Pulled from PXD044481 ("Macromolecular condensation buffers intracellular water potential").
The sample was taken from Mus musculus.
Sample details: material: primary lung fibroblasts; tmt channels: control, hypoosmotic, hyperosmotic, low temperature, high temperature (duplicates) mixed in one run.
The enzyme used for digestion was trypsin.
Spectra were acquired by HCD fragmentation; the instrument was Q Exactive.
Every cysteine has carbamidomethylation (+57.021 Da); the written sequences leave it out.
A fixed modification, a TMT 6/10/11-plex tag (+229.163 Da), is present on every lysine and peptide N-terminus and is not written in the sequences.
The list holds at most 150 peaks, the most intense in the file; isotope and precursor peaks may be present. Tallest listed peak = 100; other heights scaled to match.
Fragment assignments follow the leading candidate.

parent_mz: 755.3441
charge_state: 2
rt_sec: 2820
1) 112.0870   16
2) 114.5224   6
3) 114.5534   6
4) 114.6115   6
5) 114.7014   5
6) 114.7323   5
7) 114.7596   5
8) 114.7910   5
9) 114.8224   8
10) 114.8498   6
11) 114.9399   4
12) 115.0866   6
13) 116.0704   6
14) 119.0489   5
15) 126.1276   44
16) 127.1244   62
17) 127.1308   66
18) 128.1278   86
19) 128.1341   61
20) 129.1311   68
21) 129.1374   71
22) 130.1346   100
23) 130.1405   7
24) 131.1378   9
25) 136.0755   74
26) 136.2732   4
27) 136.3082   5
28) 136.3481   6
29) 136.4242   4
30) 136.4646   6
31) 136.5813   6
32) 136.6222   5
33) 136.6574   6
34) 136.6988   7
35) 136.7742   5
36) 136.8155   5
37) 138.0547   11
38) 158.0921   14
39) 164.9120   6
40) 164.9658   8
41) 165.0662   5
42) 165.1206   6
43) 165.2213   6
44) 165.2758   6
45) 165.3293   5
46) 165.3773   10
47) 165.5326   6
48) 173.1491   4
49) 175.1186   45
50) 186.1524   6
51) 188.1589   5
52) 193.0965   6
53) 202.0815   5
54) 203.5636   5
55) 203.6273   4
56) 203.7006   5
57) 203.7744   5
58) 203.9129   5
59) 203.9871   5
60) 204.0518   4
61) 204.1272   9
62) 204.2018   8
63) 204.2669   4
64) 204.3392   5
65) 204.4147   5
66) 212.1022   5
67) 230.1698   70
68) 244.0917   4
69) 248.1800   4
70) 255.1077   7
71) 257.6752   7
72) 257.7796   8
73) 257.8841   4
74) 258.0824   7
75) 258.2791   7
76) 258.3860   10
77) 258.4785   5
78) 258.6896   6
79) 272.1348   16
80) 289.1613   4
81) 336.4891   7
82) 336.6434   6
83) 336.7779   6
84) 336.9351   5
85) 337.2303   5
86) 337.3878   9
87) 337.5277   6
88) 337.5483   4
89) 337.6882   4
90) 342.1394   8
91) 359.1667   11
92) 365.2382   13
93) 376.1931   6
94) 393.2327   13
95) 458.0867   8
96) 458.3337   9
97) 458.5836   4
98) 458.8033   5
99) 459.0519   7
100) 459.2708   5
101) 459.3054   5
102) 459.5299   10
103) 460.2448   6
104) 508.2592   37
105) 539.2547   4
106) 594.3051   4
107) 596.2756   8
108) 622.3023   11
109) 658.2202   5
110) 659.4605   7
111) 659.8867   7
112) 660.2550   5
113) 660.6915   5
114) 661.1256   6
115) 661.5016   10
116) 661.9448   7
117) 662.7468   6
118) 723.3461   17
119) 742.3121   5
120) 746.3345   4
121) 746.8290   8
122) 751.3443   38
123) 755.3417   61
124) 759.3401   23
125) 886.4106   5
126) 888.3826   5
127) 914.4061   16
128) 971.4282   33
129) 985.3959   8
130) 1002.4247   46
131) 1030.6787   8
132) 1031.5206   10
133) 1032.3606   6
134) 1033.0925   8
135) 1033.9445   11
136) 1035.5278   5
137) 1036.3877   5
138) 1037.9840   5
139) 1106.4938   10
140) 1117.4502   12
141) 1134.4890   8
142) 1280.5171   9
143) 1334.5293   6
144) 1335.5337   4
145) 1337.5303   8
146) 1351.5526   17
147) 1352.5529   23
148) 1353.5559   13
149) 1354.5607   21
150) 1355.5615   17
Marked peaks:
175.12: y1+ +R
289.16: y2+ +N
376.19: y3+ +S
539.25: y4+ +Y
596.28: y5+ +G
759.34: y6+ +Y
888.38: y7+ +E
1002.42: y8+ +N
1117.45: y9+ +D
393.23: b1+ +Y
508.26: b2+ +D
622.30: b3+ +N
751.34: b4+ +E
914.41: b5+ +Y
971.43: b6+ +G
1134.49: b7+ +Y
158.09: y1-NH3+
272.13: y2-NH3+
359.17: y3-NH3+
742.31: y6-NH3+
985.40: y8-NH3+
365.24: a1+
594.31: a3+
723.35: a4+
886.41: a5+
1106.49: a7+
746.33: parent-H2O++
746.83: parent-NH3++
755.34: parent++
202.08: internal SN
244.09: internal NE
112.09: imm R-NH3
136.08: imm Y
230.17: tag ion
126.13: tag reporter
127.12: tag reporter
127.13: tag reporter
128.13: tag reporter
128.13: tag reporter
129.13: tag reporter
129.14: tag reporter
130.13: tag reporter
130.14: tag reporter
131.14: tag reporter
Best hit: YDNEYGYSNR
Certainty: 99%
Lower-ranked matches: none in contention
Modified residues: only the fixed ones
Monoisotopic mass: 1508.6735 Da
Mass error: +0.1 ppm
Intensity explained: 63%
Backbone bonds with an ion: 9 of 9
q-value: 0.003
Termini: one end was not made by the enzyme